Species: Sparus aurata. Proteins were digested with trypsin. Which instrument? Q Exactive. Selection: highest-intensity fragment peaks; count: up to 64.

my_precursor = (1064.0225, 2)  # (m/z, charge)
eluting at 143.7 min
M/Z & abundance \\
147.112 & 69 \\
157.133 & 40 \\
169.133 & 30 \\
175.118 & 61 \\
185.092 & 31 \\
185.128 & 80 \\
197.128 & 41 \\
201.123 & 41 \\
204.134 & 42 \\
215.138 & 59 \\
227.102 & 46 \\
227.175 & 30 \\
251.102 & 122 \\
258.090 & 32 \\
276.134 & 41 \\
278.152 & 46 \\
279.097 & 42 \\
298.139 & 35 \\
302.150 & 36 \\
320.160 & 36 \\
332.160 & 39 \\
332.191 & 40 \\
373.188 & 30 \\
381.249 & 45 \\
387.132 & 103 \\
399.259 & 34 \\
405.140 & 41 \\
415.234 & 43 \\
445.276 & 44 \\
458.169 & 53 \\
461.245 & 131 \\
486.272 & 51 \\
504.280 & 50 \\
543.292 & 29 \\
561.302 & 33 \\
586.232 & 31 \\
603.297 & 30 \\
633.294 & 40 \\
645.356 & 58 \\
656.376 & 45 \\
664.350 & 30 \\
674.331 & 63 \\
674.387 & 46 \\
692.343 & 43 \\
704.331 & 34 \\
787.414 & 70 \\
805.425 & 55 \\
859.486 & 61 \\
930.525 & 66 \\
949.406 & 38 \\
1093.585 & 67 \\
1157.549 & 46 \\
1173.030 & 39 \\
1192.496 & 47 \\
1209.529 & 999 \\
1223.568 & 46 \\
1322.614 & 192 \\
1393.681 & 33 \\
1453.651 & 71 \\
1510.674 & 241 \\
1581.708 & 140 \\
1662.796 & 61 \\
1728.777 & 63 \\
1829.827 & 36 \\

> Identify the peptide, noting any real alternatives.
  ALITFAGMIPYNMAGDTNAR: near certain, 99%

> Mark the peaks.
y1 +R 175.118
y4 +TNA 461.245
y6 +GD 633.294
y7 +A 704.331
y9 +NM 949.406
y11 +PY 1209.529
y12 +I 1322.614
y13 +M 1453.651
y14 +G 1510.674
y15 +A 1581.708
y16 +F 1728.777
y17 +T 1829.827
b2 +AL 185.128
b4 +IT 399.259
b7 +FAG 674.387
b8 +M 805.425
y11-17 1192.496
b4-18 381.249
b7-18 656.376
b8-18 787.414
a2 157.133
int IT-18 197.128
int IT 215.138
int LI 227.175
int FAG 276.134
int GMI 302.150
int TFA 320.160
int AGMI 373.188